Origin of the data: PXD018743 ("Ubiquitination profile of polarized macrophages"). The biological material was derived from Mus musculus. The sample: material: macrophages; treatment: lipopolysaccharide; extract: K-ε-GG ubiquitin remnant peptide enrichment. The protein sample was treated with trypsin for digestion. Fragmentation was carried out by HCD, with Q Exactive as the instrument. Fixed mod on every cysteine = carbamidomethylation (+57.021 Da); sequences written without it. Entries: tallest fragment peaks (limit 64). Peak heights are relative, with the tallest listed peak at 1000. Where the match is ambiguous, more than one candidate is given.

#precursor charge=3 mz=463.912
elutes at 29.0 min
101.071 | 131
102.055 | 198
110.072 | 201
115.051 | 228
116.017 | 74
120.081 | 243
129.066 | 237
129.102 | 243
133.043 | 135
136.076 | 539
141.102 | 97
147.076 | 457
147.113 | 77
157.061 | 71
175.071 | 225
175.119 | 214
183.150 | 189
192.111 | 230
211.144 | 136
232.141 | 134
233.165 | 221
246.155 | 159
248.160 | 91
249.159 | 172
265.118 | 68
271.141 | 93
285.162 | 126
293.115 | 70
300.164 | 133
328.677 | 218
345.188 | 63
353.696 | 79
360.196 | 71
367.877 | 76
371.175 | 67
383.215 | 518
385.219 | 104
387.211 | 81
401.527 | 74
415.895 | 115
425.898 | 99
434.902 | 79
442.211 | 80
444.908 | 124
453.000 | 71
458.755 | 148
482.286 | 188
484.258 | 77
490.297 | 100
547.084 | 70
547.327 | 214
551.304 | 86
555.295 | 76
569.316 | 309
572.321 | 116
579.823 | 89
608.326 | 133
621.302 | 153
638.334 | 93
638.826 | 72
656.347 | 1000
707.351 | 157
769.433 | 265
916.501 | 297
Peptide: SSGK[GG]FISSVHAR [almost certain]
Molecular formula: C59H96N20O19
Explained intensity: 52%
Bonds covered: 11 of 11
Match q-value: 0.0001
Protein: TLR adapter interacting with SLC15A4 on the lysosome (Tasl, Q9D3J9)
Species: Mus musculus
Precursor neutral mass: 1388.714 Da
Interpreted peaks:
110.072  immonium H
120.081  immonium F
147.076  a2
157.061  b2-H2O
175.071  b2
175.119  y1
192.111  y3 2+
246.155  y2
285.162  y5 2+
300.164  int GK[GG]
328.677  y6 2+
383.215  y3
385.219  y7 2+
434.902  y11 3+
458.755  y8 2+
482.286  y4
551.304  y5-H2O
569.316  y5
579.823  y9 2+
621.302  b5
638.334  y6-H2O
656.347  y6
769.433  y7
916.501  y8